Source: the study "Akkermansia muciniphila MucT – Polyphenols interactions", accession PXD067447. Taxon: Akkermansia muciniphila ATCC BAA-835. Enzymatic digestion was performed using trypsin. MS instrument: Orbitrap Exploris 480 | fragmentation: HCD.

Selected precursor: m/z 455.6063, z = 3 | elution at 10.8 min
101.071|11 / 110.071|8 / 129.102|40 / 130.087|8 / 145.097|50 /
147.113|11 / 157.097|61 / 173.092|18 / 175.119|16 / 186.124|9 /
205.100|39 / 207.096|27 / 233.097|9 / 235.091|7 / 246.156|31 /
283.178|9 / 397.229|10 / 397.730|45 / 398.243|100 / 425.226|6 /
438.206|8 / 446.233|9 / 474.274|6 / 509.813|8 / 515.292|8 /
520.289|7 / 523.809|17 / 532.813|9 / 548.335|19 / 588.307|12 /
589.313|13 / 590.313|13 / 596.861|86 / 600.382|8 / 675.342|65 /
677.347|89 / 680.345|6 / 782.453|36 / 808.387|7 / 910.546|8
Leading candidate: TAPGKKPDRPAVK
Confidence in the match: 90%
PTMs: none | Molecular formula: C60H105N19O17 | Calculated monoisotopic mass: 1363.7936 Da | Error: +2.6 ppm | Share of listed intensity explained: 40% | Protein's organism: Akkermansia muciniphila | Precursor neutral mass: 1363.797 Da | Cleavage: one end was not made by the enzyme
Fragment annotation:
101.071|11 <unknown> / 110.071|8 <unknown> / 129.102|40 <y1-18> / 130.087|8 <y1-17> / 145.097|50 <a2> /
147.113|11 <y1> / 157.097|61 <unknown> / 173.092|18 <b2> / 175.119|16 <unknown> / 186.124|9 <unknown> /
205.100|39 <unknown> / 207.096|27 <unknown> / 233.097|9 <unknown> / 235.091|7 <unknown> / 246.156|31 <unknown> /
283.178|9 <b6-18^2> / 397.229|10 <unknown> / 397.730|45 <unknown> / 398.243|100 <y11^3> / 425.226|6 <unknown> /
438.206|8 <unknown> / 446.233|9 <unknown> / 474.274|6 <unknown> / 509.813|8 <unknown> / 515.292|8 <unknown> /
520.289|7 <unknown> / 523.809|17 <unknown> / 532.813|9 <unknown> / 548.335|19 <y10^2> / 588.307|12 <unknown> /
589.313|13 <unknown> / 590.313|13 <unknown> / 596.861|86 <y11^2> / 600.382|8 <unknown> / 675.342|65 <unknown> /
677.347|89 <unknown> / 680.345|6 <unknown> / 782.453|36 <y7> / 808.387|7 <unknown> / 910.546|8 <y8>